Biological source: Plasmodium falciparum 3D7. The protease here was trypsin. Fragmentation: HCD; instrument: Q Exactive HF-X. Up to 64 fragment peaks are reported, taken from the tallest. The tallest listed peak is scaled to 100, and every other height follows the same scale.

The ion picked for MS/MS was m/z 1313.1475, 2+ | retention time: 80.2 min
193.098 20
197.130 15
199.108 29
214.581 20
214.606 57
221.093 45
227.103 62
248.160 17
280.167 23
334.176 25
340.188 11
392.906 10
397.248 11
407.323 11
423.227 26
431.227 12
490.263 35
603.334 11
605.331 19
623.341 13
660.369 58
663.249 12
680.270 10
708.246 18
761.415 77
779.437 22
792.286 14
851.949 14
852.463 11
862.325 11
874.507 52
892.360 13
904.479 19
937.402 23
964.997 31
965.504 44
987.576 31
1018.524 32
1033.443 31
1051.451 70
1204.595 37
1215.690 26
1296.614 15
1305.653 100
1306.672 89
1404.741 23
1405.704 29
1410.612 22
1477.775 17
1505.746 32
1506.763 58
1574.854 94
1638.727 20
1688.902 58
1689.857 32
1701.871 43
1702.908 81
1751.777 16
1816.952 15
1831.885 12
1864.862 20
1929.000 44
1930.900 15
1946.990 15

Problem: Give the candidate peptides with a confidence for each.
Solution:
* MFTGNEEKNPFDEVIITGLGNATK: 0.99

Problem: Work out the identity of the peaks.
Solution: 248.16 y2 | 490.26 y5 | 603.33 y6 | 660.37 y7 | 663.25 b6-17 | 680.27 b6 | 761.42 y8 | 792.29 b7-17 | 874.51 y9 | 937.40 b8 | 965.00 y18-17^2 | 965.50 y18-17^2 13C | 987.58 y10 | 1033.44 b9-18 | 1051.45 b9 | 1215.69 y12 | 1410.61 b12 | 1477.78 y14 | 1574.85 y15 | 1638.73 b14 | 1688.90 y16 | 1751.78 b15 | 1816.95 y17 | 1864.86 b16 | 1929.00 y18-17

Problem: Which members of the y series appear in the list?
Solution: y2, y5, y6, y7, y8, y9, y10, y12, y14, y15, y16 and y17.

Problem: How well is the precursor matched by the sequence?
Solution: The calculated value is m/z 1313.1469, and the resulting error is +0.5 ppm.

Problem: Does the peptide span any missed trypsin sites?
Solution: 1, located after K8.